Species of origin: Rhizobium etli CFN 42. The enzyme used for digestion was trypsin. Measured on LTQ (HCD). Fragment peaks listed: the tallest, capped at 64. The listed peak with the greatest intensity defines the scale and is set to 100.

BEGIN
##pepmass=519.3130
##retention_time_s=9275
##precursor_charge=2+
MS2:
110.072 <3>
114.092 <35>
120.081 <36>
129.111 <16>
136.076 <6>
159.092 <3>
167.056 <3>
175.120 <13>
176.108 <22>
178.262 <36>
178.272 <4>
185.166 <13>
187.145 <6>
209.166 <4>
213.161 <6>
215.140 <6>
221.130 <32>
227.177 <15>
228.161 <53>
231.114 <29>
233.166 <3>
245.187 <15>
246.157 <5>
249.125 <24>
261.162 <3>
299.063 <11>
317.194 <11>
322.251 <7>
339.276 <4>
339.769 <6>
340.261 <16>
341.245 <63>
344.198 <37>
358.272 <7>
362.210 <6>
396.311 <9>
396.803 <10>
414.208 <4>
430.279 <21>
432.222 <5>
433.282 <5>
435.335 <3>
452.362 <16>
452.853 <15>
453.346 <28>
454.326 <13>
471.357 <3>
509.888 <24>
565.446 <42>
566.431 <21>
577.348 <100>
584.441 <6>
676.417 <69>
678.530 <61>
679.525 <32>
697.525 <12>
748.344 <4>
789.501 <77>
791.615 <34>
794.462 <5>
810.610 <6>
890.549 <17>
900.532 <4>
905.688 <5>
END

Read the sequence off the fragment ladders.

The 2+ precursor ion, m/z 519.3130, has neutral mass 1036.611 Da.

y series, reading in from the C-terminus, initial value water plus a proton (19.018):
y1 175.120: +156.102 = R
y2 246.157: +71.037 = A
y3 317.194: +71.037 = A
y4 430.279: +113.085 = L/I
y5 577.348: +147.069 = F
y6 676.417: +99.069 = V
y7 789.501: +113.084 = L/I
y8 890.549: +101.048 = T
Final y -> MH+: 147.07 = F

Take a proton (1.007) as the start and read the b series from the N-terminus:
b2 249.125: +248.118 = a gap (could be F + T, in either order)
b3 362.210: +113.085 = L/I

The matched peptide reads FTLVFLAAR and has a calculated mass of 1036.607 Da. The steps do not tell L from I, so the letters chosen there are not shown by the ladders.

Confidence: 0.99
Identified fragments:
* 577.348 = y5
* 789.501 = y7
* 676.417 = y6
* 344.198 = b3-H2O
* 120.081 = F immonium
* 221.130 = a2
* 231.114 = b2-H2O
* 249.125 = b2
* 430.279 = y4
* 890.549 = y8
* 175.120 = y1
* 317.194 = y3
* 362.210 = b3
* 246.157 = y2